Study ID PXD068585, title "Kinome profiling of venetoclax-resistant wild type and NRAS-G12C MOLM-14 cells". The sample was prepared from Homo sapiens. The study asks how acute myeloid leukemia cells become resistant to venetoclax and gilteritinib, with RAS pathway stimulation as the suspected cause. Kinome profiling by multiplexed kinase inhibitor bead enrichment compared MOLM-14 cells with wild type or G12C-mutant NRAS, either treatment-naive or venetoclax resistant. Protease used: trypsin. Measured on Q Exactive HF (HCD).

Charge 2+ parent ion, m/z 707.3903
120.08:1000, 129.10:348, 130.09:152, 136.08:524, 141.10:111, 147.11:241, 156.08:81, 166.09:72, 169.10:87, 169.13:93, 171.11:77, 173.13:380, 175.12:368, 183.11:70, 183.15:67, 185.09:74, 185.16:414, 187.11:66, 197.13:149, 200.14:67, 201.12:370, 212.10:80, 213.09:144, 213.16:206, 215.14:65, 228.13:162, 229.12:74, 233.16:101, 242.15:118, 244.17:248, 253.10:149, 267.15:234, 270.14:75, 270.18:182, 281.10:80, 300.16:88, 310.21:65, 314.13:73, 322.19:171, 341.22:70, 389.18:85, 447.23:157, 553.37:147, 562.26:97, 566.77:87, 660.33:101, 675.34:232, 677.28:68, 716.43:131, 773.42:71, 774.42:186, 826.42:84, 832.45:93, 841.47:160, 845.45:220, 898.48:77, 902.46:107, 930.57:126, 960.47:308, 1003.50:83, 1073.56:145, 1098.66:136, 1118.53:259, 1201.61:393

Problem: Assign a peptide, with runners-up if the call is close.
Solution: LVGALDAVLDSNAR
P(correct): 99%

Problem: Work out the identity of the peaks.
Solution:
y1 +R	175.12
y4 +SNA	447.23
y5 +D	562.26
y6 +L	675.34
y7 +V	774.42
y8 +A	845.45
y9 +D	960.47
y10 +L	1073.56
y12 +GA	1201.61
b2 +LV	213.16
b3 +G	270.18
b4 +A	341.22
a2	185.16
VGA internal	228.13
GAL internal	242.15
ALD internal	300.16

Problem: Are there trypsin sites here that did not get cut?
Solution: No site was missed.

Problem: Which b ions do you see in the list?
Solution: b2, b3 and b4.